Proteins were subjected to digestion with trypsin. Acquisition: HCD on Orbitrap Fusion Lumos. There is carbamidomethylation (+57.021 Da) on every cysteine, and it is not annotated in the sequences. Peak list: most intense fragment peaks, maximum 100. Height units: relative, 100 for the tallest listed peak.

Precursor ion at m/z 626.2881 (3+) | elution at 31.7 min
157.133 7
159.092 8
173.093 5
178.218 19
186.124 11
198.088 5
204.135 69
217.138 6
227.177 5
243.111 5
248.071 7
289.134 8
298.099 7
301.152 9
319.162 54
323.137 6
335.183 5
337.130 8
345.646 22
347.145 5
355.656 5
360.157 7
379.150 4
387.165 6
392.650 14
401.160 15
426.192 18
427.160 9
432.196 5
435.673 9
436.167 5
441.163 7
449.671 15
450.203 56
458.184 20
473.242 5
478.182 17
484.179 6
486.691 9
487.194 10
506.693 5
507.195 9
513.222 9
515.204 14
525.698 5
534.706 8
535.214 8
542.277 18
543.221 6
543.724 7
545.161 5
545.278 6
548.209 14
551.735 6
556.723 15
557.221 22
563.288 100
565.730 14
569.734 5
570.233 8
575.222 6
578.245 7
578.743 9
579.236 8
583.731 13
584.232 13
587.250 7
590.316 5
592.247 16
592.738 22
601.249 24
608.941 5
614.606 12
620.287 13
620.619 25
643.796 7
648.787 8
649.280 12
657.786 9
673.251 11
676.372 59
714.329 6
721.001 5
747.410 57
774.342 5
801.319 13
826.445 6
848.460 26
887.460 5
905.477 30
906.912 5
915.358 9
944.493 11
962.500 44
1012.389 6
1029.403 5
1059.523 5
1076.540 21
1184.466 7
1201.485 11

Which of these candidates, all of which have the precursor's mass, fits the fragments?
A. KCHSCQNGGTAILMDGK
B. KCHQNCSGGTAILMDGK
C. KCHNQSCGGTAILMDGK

Result: A, KCHSCQNGGTAILMDGK.

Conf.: confident, 99%
Fragment ions: 563.288: y5 | 204.135: y2 | 676.372: y6 | 747.410: y7 | 450.203: y4 | 319.162: y3 | 962.500: y10 | 905.477: y9 | 848.460: y8 | 620.619: prec-NH3^3+ | 601.249: b11^2+ | 557.221: b10-NH3^2+ | 592.738: b11-NH3^2+ | 1076.540: y11 | 458.184: b7^2+ | 426.192: b3 | 478.182: b8-NH3^2+ | 592.247: b11-H2O^2+ | 556.723: b10-H2O^2+ | 449.671: b7-NH3^2+ | 401.160: b6^2+ | 392.650: b6-NH3^2+ | 515.204: b9^2+ | 565.730: b10^2+ | 620.287: prec-H2O^3+ | 801.319: b6 | 649.280: b12-NH3^2+ | 1201.485: b11 | 673.251: b5 | 944.493: y10-H2O | 186.124: y2-H2O | 487.194: b8^2+ isotope | 657.786: b12^2+ | 915.358: b7 | 486.691: b8^2+ | 513.222: b4 | 301.152: y3-H2O | 337.130: b5^2+ | 648.787: b12-H2O^2+ | 289.134: b2 | 248.071: int SC | 298.099: int CH | 1184.466: b11-NH3 | 360.157: int LMD | 545.278: y5-H2O | 714.329: b13^2+ | 227.177: int IL | 545.161: int CHSC | 1029.403: b9 | 887.460: y9-H2O | 432.196: y4-H2O | 506.693: b9-NH3^2+ | 173.093: int TA | 1059.523: y11-NH3 | 243.111: int QN | 473.242: y10-NH3^2+